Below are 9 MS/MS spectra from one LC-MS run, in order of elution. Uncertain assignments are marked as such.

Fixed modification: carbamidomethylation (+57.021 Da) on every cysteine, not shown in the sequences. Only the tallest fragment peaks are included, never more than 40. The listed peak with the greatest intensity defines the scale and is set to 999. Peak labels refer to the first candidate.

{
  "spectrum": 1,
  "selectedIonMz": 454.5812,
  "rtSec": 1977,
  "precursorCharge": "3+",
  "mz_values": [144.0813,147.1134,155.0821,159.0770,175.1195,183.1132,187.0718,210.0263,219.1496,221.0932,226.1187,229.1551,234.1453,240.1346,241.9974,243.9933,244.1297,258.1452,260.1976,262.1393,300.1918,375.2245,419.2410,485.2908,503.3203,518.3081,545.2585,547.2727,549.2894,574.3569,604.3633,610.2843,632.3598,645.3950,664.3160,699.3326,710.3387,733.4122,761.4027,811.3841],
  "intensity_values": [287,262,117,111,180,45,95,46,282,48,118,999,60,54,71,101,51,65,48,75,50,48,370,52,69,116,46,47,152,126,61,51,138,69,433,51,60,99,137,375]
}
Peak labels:
y1 +K 147.1134
y2 +L 260.1976
y5 +AAT 503.3203
y6 +A 574.3569
y7 +A 645.3950
b2 +KD 244.1297
b5 +ETA 545.2585
b2-18 226.1187
b7-18 699.3326
Plausible peptides:
  KDETAATAAAATLK (fairly high)
Share of listed intensity explained: 15%
Measured neutral mass: 1360.722 Da

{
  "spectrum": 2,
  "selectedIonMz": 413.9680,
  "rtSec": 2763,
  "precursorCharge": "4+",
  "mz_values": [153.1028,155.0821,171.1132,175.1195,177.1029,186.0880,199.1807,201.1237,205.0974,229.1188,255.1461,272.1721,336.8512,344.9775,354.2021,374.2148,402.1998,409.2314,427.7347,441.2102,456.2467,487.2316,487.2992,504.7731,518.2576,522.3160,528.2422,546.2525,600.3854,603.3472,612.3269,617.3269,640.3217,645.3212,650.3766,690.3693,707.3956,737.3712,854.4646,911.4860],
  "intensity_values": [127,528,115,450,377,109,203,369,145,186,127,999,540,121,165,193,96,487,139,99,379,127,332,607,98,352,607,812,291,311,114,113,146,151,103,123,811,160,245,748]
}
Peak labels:
y1 +R 175.1195
y2 +P 272.1721
y3 +H 409.2314
y4 +L 522.3160
y5 +Q 650.3766
y6 +G 707.3956
y6^2 354.2021
y7 +F 854.4646
y7^2 427.7347
y8 +G 911.4860
y8^2 456.2467
y9^2 +P 504.7731
y9^3 336.8512
b4 402.1998
b6 +GS 546.2525
b7 +V 645.3212
y2-17 255.1461
y6-17 690.3693
y12-18^2 617.3269
b5-18 441.2102
b6-18 528.2422
a6 518.2576
int(PG) 155.0821
int(GF-28) 177.1029
int(GQ) 186.0880
int(GF) 205.0974
int(PGFGQ) 487.2316
Plausible peptides:
  KASDGSVPGFGQLHPR (high)
Share of listed intensity explained: 78%
Measured neutral mass: 1651.843 Da

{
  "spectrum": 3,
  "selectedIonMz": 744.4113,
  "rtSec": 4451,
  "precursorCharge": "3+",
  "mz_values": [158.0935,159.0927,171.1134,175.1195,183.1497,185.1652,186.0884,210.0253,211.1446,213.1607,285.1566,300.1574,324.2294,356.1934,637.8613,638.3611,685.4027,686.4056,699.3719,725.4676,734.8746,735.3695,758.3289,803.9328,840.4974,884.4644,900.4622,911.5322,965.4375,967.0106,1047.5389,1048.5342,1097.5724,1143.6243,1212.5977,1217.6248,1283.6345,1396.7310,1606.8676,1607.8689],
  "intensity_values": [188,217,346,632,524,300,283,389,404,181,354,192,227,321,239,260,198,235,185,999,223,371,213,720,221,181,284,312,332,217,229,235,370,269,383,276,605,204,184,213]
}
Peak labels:
y8 884.4644
y11 +GGV 1097.5724
y12 +D 1212.5977
y13 +A 1283.6345
y14 +I 1396.7310
y16 +PI 1606.8676
y16^2 803.9328
b2 +VA 171.1134
b3 +N 285.1566
b4 +A 356.1934
int(IAD) 300.1574
int(PII) 324.2294
y16 M+1 1607.8689
Plausible peptides:
  VANALGVPIIADGGVQNSGHITK (fairly high)
Share of listed intensity explained: 34%
Measured neutral mass: 2230.212 Da

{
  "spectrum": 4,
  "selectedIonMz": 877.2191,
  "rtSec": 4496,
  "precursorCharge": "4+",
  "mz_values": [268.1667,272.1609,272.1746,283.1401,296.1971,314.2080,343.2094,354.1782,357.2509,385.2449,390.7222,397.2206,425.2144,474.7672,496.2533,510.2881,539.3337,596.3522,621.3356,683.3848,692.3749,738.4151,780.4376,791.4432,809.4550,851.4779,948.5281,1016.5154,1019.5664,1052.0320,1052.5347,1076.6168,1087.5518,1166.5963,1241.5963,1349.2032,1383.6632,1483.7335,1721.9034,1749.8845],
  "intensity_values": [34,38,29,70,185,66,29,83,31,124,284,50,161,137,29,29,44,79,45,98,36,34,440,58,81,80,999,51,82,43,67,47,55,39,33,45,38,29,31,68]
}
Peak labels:
y2 +PR 272.1746
y3 +A 343.2094
y5 +PV 539.3337
y6 +G 596.3522
y7 +S 683.3848
y8 +P 780.4376
y8^2 390.7222
y9 +A 851.4779
y10 +P 948.5281
y10^2 474.7672
y11 +A 1019.5664
y11^2 510.2881
y29^2 1349.2032
b3 +LSL 314.2080
b4 +A 385.2449
b9 738.4151
b10 +A 809.4550
b13 +PVA 1076.6168
b3-18 296.1971
b10-18 791.4432
a4 357.2509
int(APV) 268.1667
int(SLA) 272.1609
int(APGG) 283.1401
int(PGGAA) 354.1782
int(PGGAAA) 425.2144
Plausible peptides:
  LSLAPGGAAAPVAVGDTNRPNGLTTGGAAPAPSGPVAPR (fairly high)
Share of listed intensity explained: 85%
Measured neutral mass: 3504.847 Da

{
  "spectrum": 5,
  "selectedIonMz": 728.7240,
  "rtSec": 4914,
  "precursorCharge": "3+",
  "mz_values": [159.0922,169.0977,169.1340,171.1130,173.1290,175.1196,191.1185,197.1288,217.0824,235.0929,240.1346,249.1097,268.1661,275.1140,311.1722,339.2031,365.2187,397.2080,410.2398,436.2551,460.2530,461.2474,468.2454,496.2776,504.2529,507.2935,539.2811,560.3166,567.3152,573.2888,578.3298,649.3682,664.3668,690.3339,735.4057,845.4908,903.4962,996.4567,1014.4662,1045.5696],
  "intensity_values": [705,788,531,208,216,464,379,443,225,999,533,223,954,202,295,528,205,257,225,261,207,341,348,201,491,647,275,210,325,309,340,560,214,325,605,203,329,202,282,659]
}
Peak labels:
y2 +SE 235.0929
y6 573.2888
b3 +AAP 240.1346
b4 +A 311.1722
b6 +PV 507.2935
b7 +A 578.3298
b8 +A 649.3682
b10 +PV 845.4908
b12 +AE 1045.5696
y2-18 217.0824
b7-18 560.3166
int(APV) 268.1661
int(APVA) 339.2031
int(PAPV) 365.2187
int(PVAE) 397.2080
int(PAPVA) 436.2551
int(PVAVE) 496.2776
int(PVAVEA) 567.3152
Plausible peptides:
  AAPAPVAAPVAEPVAVEAPAVASE (fairly high)
Share of listed intensity explained: 49%
Measured neutral mass: 2183.150 Da

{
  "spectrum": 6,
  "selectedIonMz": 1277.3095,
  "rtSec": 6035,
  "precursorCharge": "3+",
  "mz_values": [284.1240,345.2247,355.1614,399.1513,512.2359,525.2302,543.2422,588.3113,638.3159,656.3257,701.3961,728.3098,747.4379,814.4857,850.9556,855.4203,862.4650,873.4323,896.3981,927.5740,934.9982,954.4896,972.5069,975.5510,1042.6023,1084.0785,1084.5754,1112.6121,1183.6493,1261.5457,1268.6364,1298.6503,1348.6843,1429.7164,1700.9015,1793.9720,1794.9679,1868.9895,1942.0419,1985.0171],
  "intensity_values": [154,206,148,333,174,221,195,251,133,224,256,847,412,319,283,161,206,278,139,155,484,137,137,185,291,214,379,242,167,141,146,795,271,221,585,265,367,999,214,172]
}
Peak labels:
y7 747.4379
y8 +D 862.4650
y9 +L 975.5510
y10 +H 1112.6121
y11 +A 1183.6493
y16 1700.9015
y16^2 850.9556
y18 +PA 1868.9895
y18^2 934.9982
y25^2 1298.6503
y27^2 +YV 1429.7164
b9 873.4323
b10 +V 972.5069
b4-18 355.1614
b6-18 543.2422
b7-18 656.3257
b9-18 855.4203
b10-18 954.4896
int(PAD) 284.1240
int(PADD) 399.1513
int(PADDL) 512.2359
Plausible peptides:
  DGSITSIQAVYVPADDLTDPAPATTFAHLDATTVLSR (fairly high)
Share of listed intensity explained: 57%
Measured neutral mass: 3828.907 Da

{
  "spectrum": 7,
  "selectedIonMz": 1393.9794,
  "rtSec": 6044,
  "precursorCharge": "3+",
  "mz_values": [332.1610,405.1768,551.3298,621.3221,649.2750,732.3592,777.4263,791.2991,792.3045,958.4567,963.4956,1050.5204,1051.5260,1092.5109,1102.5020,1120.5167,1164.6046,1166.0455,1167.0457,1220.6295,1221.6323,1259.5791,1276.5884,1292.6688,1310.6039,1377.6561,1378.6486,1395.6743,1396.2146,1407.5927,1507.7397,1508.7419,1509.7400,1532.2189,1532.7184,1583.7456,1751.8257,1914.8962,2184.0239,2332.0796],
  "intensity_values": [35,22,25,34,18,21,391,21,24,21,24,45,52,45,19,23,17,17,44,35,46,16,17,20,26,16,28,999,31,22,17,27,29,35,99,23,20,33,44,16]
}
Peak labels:
y4 551.3298
y6 +PE 777.4263
y8 +AD 963.4956
y9 +S 1050.5204
y11 +GL 1220.6295
y14 +DTA 1507.7397
int(PAY) 332.1610
int(GPYS) 405.1768
y9 M+1 1051.5260
y11 M+1 1221.6323
y14 M+1 1508.7419
y14 M+2 1509.7400
Plausible peptides:
  WLGPYSENATPAYLTGEFPGDYGWDTAGLSADPETFKR (low)
Measured neutral mass: 4178.916 Da

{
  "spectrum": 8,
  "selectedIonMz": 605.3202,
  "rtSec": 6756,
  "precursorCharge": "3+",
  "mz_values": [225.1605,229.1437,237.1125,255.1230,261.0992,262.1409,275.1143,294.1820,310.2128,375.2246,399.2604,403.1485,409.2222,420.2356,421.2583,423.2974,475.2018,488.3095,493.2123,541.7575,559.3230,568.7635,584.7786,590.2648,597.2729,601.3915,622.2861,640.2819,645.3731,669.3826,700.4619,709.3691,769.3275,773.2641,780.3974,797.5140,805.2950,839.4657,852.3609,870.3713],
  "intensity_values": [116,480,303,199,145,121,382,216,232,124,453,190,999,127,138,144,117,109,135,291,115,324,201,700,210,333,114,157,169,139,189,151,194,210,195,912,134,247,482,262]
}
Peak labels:
y2 +DK 262.1409
y3 +L 375.2246
y4 +L 488.3095
y5 +L 601.3915
y6 +V 700.4619
y7 +P 797.5140
y7^2 399.2604
b4 493.2123
b5 +F 640.2819
b6 +E 769.3275
b7 +T 870.3713
b4-18 475.2018
b7-18 852.3609
int(PVL) 310.2128
int(PVLL) 423.2974
int(PTFFE) 622.2861
Plausible peptides:
  M[Oxidation]PTFFETFPVLLLDK (high)
Share of listed intensity explained: 39%
Measured neutral mass: 1812.939 Da

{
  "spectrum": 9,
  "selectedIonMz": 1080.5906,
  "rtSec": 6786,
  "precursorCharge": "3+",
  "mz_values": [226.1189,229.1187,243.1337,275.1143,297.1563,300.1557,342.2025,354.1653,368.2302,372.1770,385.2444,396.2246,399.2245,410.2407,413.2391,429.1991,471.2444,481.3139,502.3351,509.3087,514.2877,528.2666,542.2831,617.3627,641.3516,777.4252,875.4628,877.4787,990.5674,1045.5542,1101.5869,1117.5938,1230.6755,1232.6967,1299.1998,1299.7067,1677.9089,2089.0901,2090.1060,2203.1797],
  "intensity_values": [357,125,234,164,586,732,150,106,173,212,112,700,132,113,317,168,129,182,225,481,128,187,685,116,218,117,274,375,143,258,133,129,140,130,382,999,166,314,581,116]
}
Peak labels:
y4 502.3351
y5 +D 617.3627
y7 +PY 877.4787
y8 +L 990.5674
y10 +IE 1232.6967
b3 +AVE 300.1557
b4 +I 413.2391
b5 +E 542.2831
b6 +V 641.3516
y9-18 1101.5869
a4 385.2444
a5 514.2877
int(PQA) 297.1563
int(VEI) 342.2025
int(EIE-18) 354.1653
int(EIE) 372.1770
int(VPQA) 396.2246
int(VEIE) 471.2444
int(PQAVL) 509.3087
Plausible peptides:
  AVEIEVPQAVLPDTVFEAVIELPYDKQVK (fairly high)
Share of listed intensity explained: 52%
Measured neutral mass: 3238.750 Da

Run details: Origin (species): Chlamydomonas reinhardtii. The study examines how the LHC-like protein LHL4, induced by UV-B and blue light photoreceptor signalling in Chlamydomonas reinhardtii, protects photosystem II under light stress. Crosslinking mass spectrometry was applied to LHL4-containing blue native gel bands from thylakoids to map its interaction with monomeric photosystem II core complexes. Protein digestion was performed with trypsin. Measured on Orbitrap Exploris 480.